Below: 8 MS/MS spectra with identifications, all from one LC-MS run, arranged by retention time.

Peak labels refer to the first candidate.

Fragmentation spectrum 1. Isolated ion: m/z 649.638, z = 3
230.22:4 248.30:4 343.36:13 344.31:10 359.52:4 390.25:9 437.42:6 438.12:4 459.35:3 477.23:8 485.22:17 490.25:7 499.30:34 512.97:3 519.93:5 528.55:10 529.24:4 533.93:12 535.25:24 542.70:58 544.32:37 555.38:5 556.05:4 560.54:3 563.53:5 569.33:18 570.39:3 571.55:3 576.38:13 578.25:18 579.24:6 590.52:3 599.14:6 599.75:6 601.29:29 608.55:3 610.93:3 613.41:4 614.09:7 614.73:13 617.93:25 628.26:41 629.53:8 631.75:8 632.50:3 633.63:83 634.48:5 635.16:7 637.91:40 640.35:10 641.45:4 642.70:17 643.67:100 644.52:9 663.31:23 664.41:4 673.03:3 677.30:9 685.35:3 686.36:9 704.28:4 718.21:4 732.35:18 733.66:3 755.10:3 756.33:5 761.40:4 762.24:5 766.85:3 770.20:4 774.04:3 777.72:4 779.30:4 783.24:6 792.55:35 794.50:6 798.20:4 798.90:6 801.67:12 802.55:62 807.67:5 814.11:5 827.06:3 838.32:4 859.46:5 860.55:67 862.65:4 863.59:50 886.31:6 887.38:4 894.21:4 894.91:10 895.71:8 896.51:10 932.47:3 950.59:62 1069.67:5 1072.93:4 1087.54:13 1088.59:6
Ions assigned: 390.25 y4, 576.38 y5 +W, 663.31 y6 +S, 792.55 y7 +E, 863.59 y8 +A, 950.59 y9 +S, 1087.54 y10 +H, 601.29 b4, 732.35 b5 +M, 860.55 b6 +Q, 499.30 b7^2 +H, 542.70 b8^2 +S, 578.25 b9^2 +A, 642.70 b10^2 +E, 686.36 b11^2 +S, 533.93 b8-H2O^2, 569.33 b9-H2O^2, 677.30 b11-H2O^2, 544.32 b3 or y10^2, 643.67 prec-H2O^3, 664.41 y6 M+1, 1088.59 y10 M+1
Proposed sequence: [+229.1629]-ENAGMQHSAESWGTGR (0.99)

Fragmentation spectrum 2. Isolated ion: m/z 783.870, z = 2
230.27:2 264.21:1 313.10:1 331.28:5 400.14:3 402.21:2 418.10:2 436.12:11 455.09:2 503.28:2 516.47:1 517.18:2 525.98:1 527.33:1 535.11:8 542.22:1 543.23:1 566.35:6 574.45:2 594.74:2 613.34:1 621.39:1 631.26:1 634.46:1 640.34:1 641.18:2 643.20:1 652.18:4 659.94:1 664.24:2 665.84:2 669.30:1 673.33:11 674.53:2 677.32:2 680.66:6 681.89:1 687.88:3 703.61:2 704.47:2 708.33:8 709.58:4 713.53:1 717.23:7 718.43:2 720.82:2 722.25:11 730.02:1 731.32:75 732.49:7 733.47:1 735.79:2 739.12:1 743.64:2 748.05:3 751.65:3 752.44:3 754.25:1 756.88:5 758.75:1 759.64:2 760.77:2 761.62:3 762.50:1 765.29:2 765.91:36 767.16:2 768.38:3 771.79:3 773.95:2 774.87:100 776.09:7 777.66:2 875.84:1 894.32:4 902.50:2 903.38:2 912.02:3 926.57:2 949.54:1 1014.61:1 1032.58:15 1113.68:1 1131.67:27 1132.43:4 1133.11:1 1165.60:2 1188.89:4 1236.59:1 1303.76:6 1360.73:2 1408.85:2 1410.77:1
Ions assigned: 436.12 y5, 535.11 y6 +V, 664.24 y7 +E, 894.32 y9 +DD, 331.28 b1 +[+229.1629]-T, 402.21 b2 +A, 574.45 b4 +TA, 673.33 b5 +V, 1032.58 b8 +DDE, 1131.67 b9 +V, 1188.89 b10 +G, 1303.76 b11 +D, 1360.73 b12 +G, 774.87 prec-H2O^2, 674.53 b5 M+1
Proposed sequence: [+229.1629]-TATAVDDEVGDGTS (0.99)

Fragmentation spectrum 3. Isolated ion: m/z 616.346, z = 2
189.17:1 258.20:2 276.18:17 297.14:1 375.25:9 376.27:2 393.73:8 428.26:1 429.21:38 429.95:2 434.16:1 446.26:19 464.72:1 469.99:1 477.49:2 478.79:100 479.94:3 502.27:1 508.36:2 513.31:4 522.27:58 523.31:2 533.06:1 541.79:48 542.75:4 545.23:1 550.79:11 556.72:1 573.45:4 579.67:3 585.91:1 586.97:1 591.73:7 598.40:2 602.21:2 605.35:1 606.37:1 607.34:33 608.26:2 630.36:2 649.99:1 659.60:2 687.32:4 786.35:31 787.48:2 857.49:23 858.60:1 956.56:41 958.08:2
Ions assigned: 189.17 y2 +GL, 276.18 y3 +S, 375.25 y4 +V, 446.26 y5 +A, 573.45 b4, 687.32 b6 +GG, 786.35 b7 +V, 857.49 b8 +A, 956.56 b9 +V, 258.20 y3-H2O, 607.34 prec-H2O^2, 376.27 y4 M+1, 787.48 b7 M+1, 858.60 b8 M+1
Proposed sequence: [+229.1629]-ASNAGGVAVSGL (0.99)

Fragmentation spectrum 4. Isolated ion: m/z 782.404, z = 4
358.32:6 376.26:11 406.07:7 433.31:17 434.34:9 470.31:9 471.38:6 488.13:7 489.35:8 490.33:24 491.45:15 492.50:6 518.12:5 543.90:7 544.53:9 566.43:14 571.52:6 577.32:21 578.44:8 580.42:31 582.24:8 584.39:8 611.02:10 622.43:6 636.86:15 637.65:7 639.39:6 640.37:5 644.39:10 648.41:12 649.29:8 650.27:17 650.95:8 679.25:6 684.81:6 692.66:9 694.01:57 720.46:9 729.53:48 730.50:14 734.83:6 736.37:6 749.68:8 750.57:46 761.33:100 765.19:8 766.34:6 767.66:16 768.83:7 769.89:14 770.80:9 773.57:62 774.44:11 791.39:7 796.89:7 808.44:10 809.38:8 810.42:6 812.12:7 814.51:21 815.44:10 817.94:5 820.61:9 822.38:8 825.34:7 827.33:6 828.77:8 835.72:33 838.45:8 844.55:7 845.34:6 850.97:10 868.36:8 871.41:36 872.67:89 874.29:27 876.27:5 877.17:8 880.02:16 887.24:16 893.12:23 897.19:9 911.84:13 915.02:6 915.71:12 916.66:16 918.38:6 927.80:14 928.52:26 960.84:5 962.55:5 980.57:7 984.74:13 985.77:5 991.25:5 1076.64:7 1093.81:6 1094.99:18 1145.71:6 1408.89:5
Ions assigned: 376.26 y1 +K[+229.1629], 433.31 y2 +G, 490.33 y3 +G, 577.32 y4 +S, 648.41 y5 +A, 808.44 y6 +C[+57.0215], 750.57 y13^2, 835.72 y15^2 +VA, 984.74 y18^2 +INA, 644.39 b4, 838.45 b6 +GH, 470.31 b7^2 +T, 580.42 b9^2 +GY, 636.86 b10^2 +I, 729.53 b12^2 +NA, 814.51 b14^2 +VA, 358.32 y1-H2O, 791.39 y6-NH3, 769.89 b13-H2O^2, 694.01 b11^2 or y12^2, 871.41 y16^2 or b15^2, 578.44 y4 M+1
Proposed sequence: [+229.1629]-TALEGHTGYINAVAISPDGSLC[+57.0215]ASGGK[+229.1629] with a sodium ion in place of a proton (+21.982 Da); the site is not settled (0.90)

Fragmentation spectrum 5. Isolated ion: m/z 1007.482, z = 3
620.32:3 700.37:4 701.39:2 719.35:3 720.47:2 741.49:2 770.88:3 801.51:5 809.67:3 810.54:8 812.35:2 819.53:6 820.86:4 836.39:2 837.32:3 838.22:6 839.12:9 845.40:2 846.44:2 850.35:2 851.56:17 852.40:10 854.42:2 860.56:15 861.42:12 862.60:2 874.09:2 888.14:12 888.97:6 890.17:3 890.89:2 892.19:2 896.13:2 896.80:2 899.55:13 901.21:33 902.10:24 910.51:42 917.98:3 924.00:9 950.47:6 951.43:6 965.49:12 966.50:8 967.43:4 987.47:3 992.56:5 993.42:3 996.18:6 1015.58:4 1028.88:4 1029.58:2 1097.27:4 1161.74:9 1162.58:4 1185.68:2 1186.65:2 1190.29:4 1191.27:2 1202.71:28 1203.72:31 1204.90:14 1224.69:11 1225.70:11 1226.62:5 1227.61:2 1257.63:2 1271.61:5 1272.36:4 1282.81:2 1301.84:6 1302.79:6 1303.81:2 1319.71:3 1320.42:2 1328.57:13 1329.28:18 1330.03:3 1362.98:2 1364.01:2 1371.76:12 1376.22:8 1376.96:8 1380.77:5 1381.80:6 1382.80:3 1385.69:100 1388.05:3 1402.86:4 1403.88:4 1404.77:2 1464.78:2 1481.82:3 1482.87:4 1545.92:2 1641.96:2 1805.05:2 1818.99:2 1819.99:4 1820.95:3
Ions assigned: 700.37 y6, 992.56 y8 +YE, 1202.71 y10 +PI, 1301.84 y11 +V, 1402.86 y12 +T, 620.32 b4, 719.35 b5 +V, 965.49 b7 +MD, 1224.69 b10 +SGD, 1380.77 b12 +GV, 1481.82 b13 +T, 741.49 b13^2, 860.56 b15^2 +HT, 1818.99 b16 +V, 1328.57 b23^2, 1185.68 y10-NH3, 1385.69 y12-NH3, 851.56 b15-H2O^2, 901.21 b16-H2O^2, 720.47 b5 M+1, 966.50 b7 M+1, 993.42 y8 M+1, 1186.65 y10-NH3 M+1, 1302.79 y11 M+1, 1403.88 y12 M+1, 1482.87 b13 M+1
Proposed sequence: [+229.1629]-TTGMVMDSGDGVTHTVPIYEGYNLPH (0.99)

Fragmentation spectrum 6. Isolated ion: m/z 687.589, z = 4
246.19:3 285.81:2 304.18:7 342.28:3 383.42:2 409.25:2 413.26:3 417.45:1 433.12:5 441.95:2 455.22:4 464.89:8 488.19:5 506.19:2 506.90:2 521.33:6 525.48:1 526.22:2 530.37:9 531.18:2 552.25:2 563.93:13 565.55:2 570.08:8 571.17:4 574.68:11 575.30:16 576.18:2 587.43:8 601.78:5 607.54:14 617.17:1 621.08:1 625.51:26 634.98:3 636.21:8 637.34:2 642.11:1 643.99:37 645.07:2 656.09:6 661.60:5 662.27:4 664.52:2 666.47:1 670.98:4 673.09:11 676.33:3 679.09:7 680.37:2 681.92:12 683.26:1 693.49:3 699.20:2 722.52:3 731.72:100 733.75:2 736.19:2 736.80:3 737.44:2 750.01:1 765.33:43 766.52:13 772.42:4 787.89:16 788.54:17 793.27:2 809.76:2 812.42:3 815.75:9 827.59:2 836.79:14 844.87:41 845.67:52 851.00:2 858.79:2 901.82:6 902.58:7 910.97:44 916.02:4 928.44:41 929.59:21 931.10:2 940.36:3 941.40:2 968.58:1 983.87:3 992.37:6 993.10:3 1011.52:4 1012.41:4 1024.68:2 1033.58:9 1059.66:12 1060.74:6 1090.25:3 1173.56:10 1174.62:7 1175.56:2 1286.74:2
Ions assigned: 304.18 y2 +ER, 433.12 y3 +E, 570.08 y4 +H, 342.28 y5^2 +I, 812.42 y6 +E, 1011.52 y8 +AQ, 574.68 y9^2 +H, 625.51 y10^2 +T, 681.92 y11^2 +L, 731.72 y12^2 +V, 787.89 y13^2 +L, 844.87 y14^2 +N, 563.93 y14^3, 607.54 y15^3 +M, 521.33 b3 +[+229.1629]-SGF, 636.21 b4 +D, 765.33 b5 +E, 928.44 b6 +Y, 530.37 b7^2 +M, 1173.56 b8 +N, 1286.74 b9 +L, 643.99 b9^2, 693.49 b10^2 +V, 815.75 b19^3, 552.25 y4-H2O, 673.09 y11-H2O^2, 571.17 y4 M+1, 637.34 b4 M+1, 766.52 b5 M+1, 929.59 b6 M+1, 1174.62 b8 M+1
Proposed sequence: [+229.1629]-SGFDEYMNLVLTHAQEIHEER (0.99)

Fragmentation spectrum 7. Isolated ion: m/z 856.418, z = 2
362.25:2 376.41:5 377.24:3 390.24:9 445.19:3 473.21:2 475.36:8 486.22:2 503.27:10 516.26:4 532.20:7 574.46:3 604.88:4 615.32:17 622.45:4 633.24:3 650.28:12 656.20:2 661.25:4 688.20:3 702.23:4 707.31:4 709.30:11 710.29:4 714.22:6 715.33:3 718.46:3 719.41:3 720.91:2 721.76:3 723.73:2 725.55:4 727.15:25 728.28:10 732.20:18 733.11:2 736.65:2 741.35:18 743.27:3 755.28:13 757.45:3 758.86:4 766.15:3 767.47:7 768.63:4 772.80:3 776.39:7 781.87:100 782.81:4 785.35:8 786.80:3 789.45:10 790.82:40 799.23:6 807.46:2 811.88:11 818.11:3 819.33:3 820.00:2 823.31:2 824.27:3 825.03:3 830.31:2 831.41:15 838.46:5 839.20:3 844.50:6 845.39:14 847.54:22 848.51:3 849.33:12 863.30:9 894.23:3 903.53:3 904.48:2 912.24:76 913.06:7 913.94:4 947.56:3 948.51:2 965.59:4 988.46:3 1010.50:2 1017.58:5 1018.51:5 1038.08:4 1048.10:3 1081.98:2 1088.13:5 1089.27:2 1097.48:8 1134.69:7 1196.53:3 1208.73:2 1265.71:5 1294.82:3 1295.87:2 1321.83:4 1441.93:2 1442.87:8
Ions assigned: 709.30 y6, 863.30 y8 +PG, 1010.50 y9 +M[+15.9949], 1097.48 y10 +S, 1196.53 y11 +V, 445.19 b3 +[+229.1629]-SGA, 516.26 b4 +A, 615.32 b5 +V, 702.23 b6 +S, 849.33 b7 +M[+15.9949], 845.39 y8-H2O, 831.41 b7-H2O, 847.54 prec-H2O^2, 710.29 y6 M+1
Proposed sequence: [+229.1629]-SGAAVSM[+15.9949]PGMMDTVL (0.90)

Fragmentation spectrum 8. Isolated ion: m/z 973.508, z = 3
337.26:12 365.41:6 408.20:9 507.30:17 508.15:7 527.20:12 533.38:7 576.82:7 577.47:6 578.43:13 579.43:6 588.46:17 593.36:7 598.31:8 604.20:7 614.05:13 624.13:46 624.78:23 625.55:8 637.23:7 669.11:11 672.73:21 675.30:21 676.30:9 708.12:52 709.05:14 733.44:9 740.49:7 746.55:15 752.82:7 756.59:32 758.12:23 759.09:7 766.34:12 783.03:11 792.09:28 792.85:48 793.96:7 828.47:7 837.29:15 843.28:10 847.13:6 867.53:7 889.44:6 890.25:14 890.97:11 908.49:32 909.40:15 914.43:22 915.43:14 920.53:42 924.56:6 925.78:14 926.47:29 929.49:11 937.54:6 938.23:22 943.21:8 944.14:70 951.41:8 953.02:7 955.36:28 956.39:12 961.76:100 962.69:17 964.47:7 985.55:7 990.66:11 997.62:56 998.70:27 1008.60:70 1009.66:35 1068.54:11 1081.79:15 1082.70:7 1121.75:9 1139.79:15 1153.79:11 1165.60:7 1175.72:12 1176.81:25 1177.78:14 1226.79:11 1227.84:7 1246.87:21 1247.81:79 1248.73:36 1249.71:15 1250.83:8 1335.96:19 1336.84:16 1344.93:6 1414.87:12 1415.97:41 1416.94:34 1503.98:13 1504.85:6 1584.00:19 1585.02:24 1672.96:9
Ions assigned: 997.62 y12, 1068.54 y13 +A, 1139.79 y14 +A, 1335.96 y16 +PV, 1503.98 y18 +PA, 577.47 b3 +[+229.1629]-YAI, 937.54 b7, 1008.60 b8 +A, 1176.81 b10 +PA, 1247.81 b11 +A, 1344.93 b12 +P, 1584.00 b15 +APA, 792.85 b15^2, 890.97 b17^2 +PV, 926.47 b18^2 +A, 961.76 b19^2 +A, 1165.60 b24^2, 740.49 y9-H2O, 990.66 b8-H2O, 365.41 a1, 998.70 y12 M+1, 1009.66 b8 M+1, 1177.78 b10 M+1, 1248.73 b11 M+1, 1336.84 y16 M+1, 1504.85 y18 M+1, 1585.02 b15 M+1
Proposed sequence: [+229.1629]-YAITDGSAPAAPAPAPVAAPAAPATAADAAA (0.90)

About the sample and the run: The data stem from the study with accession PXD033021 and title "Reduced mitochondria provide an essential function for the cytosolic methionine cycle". Sample species: Paratrimastix pyriformis. Proteins were digested with trypsin. For these measurements the instrument was Orbitrap Fusion and fragmentation was done by CID. MS2 resolution: low (0.5 m/z tolerance).